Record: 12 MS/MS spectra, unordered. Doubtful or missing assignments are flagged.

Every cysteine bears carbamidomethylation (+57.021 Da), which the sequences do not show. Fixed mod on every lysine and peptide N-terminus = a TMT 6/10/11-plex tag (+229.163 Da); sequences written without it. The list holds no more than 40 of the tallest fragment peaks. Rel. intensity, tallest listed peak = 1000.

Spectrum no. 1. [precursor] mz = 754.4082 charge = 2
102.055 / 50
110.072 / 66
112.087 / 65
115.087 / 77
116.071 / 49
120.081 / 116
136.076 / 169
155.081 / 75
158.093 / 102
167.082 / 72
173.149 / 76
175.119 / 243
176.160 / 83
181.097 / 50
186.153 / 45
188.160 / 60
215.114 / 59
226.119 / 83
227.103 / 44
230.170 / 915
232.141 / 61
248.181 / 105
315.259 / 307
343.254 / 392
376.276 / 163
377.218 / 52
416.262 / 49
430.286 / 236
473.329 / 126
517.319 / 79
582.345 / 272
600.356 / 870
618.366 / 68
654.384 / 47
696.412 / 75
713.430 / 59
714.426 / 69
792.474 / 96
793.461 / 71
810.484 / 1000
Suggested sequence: LSST[+79.9663]PPLSALGR
Confidence in the match: good
Close rivals: n/a
Modified residues: phosphorylation on T4
Explained peaks: y8 at 810.48, whole tag at 230.17, b4-H3PO4 at 600.36, b1 at 343.25, a1 at 315.26, y1 at 175.12, b2 at 430.29, y1-NH3 at 158.09, y8-H2O at 792.47, b3 at 517.32, y8-NH3 at 793.46, immonium R-NH3 at 112.09, y2 at 232.14, y7 at 713.43, y2-NH3 at 215.11, y4 at 416.26

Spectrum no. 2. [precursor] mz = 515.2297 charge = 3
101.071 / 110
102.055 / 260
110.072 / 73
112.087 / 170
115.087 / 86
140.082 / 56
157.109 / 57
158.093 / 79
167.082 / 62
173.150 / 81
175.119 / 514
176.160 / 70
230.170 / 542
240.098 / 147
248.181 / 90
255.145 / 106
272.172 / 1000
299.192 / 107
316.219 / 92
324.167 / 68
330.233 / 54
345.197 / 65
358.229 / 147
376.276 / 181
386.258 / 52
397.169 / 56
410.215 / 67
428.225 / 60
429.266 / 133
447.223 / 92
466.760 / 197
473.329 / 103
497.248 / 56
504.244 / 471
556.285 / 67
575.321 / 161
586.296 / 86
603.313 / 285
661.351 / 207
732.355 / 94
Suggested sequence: CGGVEQASSS[+79.9663]PR
Confidence in the match: fair
Close rivals: CGGVEQASS[+79.9663]SPR, speculative
The peaks do not settle the modification site.
Explained peaks (top candidate): y2 at 272.17, whole tag at 230.17, y1 at 175.12, b3 at 504.24, b4 at 603.31, immonium E at 102.06, immonium R-NH3 at 112.09, a4 at 575.32, immonium Q at 101.07, y2-NH3 at 255.15, b5 at 732.36, b2 at 447.22, y6-H3PO4 at 586.30, y1-NH3 at 158.09, y4-H3PO4 at 428.23, y1-H2O at 157.11

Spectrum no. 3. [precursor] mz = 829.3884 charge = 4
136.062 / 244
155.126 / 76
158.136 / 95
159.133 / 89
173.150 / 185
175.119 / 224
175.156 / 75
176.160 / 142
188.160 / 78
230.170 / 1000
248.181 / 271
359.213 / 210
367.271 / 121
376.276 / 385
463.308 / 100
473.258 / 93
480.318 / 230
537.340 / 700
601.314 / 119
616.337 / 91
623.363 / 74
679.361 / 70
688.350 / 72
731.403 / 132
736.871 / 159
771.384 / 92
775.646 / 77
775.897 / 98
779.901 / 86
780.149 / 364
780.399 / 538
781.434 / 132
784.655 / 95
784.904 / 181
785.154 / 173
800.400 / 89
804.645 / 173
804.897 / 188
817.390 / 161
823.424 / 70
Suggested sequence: no reliable match

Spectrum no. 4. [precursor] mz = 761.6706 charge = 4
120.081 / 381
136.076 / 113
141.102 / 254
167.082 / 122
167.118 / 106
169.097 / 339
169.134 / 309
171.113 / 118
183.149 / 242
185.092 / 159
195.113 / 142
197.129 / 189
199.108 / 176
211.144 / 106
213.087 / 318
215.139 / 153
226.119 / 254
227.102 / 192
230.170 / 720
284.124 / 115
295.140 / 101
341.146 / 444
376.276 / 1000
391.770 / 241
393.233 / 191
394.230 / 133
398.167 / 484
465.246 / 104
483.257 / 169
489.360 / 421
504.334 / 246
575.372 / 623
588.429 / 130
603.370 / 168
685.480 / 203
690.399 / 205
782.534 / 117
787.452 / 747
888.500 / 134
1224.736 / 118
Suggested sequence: no reliable match

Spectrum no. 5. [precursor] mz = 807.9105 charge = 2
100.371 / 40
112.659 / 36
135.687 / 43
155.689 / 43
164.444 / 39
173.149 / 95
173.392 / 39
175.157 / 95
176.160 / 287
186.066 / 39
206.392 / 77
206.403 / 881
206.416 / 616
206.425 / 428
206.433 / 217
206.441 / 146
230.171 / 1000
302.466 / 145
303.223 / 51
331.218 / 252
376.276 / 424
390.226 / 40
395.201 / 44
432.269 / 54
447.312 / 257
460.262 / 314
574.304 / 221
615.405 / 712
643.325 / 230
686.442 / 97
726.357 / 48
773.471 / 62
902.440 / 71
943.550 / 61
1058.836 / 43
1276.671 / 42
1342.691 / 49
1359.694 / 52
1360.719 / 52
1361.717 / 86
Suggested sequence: TENS[+79.9663]TSAPAAK
Confidence in the match: fair
Close rivals: TENST[+79.9663]SAPAAK, speculative
The peaks do not settle the modification site.
Explained peaks (top candidate): whole tag at 230.17, y4 at 615.41, y1 at 376.28, b2 at 460.26, y2 at 447.31, b1 at 331.22, b4-H3PO4 at 643.33, b3 at 574.30, y5 at 686.44, b7-H3PO4 at 902.44, y6 at 773.47, y8-H3PO4 at 943.55, a2 at 432.27, a1 at 303.22

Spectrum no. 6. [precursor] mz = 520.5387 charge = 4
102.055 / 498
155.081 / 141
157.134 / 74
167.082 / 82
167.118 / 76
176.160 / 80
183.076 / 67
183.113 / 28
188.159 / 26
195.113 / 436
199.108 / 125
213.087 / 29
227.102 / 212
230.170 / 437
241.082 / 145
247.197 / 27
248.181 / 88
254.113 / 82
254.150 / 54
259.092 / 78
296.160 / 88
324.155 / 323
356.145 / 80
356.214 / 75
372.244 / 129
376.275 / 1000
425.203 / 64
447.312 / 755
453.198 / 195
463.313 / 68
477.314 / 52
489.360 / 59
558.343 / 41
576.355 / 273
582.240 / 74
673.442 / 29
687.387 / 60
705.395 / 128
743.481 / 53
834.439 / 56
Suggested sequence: SKS[+79.9663]PLPPEEEAK
Confidence in the match: good
Close rivals: S[+79.9663]KSPLPPEEEAK, speculative
The peaks do not settle the modification site.
Modified residues: phosphorylation on S3
Explained peaks (top candidate): y1 at 376.28, y2 at 447.31, immonium E at 102.06, whole tag at 230.17, internal PPE at 324.16, y3 at 576.36, internal PPEE at 453.20, b3-H3PO4²⁺ at 372.24, y4 at 705.40, internal PEE at 356.15, internal PPEEE at 582.24, y4-H2O at 687.39, y5 at 834.44, b3-H3PO4 at 743.48, b5-H3PO4²⁺ at 477.31, y3-H2O at 558.34

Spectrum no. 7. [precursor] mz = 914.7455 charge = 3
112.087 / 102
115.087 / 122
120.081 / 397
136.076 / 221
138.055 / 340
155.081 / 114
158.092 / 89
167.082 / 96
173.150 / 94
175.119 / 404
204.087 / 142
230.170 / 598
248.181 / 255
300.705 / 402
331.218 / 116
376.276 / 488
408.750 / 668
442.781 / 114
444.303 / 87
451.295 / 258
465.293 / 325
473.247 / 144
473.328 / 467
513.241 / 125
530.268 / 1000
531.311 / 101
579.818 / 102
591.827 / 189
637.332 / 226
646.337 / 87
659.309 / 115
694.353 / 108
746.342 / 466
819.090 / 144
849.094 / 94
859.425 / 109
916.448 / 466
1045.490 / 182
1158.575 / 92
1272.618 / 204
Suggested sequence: TLRFS[+79.9663]LCS[+79.9663]DNLEGISEGPSNR selected as M+1
Confidence in the match: firm
Close rivals: n/a
Modified residues: phosphorylation on S5 and phosphorylation on S8
Explained peaks: y5 at 530.27, b5-H3PO4²⁺ at 408.75, whole tag at 230.17, y7 at 746.34, y9 at 916.45, y1 at 175.12, b3²⁺ at 300.71, immonium F at 120.08, b6-H3PO4²⁺ at 465.29, y12 at 1272.62, y10 at 1045.49, y4 at 473.25, y5-NH3 at 513.24, b1 at 331.22, y6 at 659.31, internal GP at 155.08, y8 at 859.43, immonium R-NH3 at 112.09, y11 at 1158.58, y1-NH3 at 158.09, b2 at 444.30

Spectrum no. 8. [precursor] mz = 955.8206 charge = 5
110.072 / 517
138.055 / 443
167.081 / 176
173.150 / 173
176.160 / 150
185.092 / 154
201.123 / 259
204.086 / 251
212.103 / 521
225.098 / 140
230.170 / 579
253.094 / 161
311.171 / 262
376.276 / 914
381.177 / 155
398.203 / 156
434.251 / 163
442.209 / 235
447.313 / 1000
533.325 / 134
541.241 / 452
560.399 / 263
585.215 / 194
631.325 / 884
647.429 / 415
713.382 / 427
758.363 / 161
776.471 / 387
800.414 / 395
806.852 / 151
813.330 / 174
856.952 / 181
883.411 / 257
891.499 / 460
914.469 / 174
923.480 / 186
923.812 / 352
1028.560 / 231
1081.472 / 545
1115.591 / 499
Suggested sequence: no peptide assigned

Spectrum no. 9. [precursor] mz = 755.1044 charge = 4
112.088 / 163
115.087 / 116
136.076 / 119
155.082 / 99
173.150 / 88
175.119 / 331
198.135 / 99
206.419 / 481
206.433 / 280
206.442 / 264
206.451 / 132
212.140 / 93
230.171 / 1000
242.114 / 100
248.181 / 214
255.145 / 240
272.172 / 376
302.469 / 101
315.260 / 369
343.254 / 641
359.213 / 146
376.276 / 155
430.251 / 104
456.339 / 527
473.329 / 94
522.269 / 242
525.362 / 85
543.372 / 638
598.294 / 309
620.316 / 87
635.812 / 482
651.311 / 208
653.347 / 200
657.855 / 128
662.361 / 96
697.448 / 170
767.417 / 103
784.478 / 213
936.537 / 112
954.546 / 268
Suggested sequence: unidentified

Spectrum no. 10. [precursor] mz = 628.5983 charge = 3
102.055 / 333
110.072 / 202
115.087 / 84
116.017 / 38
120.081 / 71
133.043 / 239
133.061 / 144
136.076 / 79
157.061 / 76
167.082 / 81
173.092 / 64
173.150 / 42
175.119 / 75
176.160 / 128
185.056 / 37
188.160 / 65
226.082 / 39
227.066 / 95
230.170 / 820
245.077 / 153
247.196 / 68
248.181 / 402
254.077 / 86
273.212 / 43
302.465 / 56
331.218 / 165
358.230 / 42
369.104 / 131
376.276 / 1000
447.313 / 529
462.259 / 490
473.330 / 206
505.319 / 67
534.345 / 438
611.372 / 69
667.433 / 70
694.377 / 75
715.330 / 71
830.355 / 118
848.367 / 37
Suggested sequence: TMSS[+79.9663]DDEDCSAK
Confidence in the match: tentative
Close rivals: TMS[+79.9663]SDDEDCSAK, speculative
The peaks do not settle the modification site.
Explained peaks (top candidate): y1 at 376.28, whole tag at 230.17, y2 at 447.31, b2 at 462.26, y3 at 534.35, immonium E at 102.06, immonium C(cam) at 133.04, b1 at 331.22, y4 at 694.38, b6-H3PO4 at 848.37

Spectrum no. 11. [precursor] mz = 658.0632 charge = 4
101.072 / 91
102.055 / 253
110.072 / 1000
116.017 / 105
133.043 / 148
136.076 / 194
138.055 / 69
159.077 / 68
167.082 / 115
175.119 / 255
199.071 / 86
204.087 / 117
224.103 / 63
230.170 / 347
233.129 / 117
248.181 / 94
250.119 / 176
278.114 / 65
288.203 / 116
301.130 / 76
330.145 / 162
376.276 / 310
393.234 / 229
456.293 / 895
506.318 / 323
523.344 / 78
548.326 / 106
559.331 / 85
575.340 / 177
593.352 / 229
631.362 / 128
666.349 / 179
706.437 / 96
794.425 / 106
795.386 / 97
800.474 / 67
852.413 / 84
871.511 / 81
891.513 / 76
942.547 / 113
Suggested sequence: YLCEGTES[+79.9663]PYQTGQLHPAIR
Confidence in the match: fair
Close rivals: YLCEGTESPYQT[+79.9663]GQLHPAIR, speculative; YLCEGT[+79.9663]ESPYQTGQLHPAIR, speculative; YLCEGTESPY[+79.9663]QTGQLHPAIR, speculative
The peaks do not settle the modification site.
Explained peaks (top candidate): immonium H at 110.07, y4 at 456.29, whole tag at 230.17, b2 at 506.32, y1 at 175.12, immonium E at 102.06, y5 at 593.35, b1 at 393.23, immonium Y at 136.08, b3 at 666.35, immonium C(cam) at 133.04, y2 at 288.20, b4 at 795.39, y6 at 706.44, immonium Q at 101.07, b5 at 852.41, y8 at 891.51, internal GT at 159.08

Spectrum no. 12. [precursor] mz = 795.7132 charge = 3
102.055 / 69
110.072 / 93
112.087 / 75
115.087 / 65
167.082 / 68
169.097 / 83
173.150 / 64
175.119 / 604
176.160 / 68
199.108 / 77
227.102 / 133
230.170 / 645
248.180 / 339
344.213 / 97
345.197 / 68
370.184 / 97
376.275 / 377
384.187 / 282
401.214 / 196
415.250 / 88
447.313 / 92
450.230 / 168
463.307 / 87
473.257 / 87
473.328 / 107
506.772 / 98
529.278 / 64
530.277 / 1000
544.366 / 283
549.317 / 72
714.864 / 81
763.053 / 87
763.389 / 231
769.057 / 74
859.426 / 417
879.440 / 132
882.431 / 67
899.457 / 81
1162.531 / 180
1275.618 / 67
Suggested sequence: unidentified

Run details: Origin (species): Homo sapiens. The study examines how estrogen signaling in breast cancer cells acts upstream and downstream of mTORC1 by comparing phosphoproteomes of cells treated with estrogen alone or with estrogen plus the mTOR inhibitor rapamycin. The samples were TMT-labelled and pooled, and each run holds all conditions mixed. The measurements were made on Q Exactive.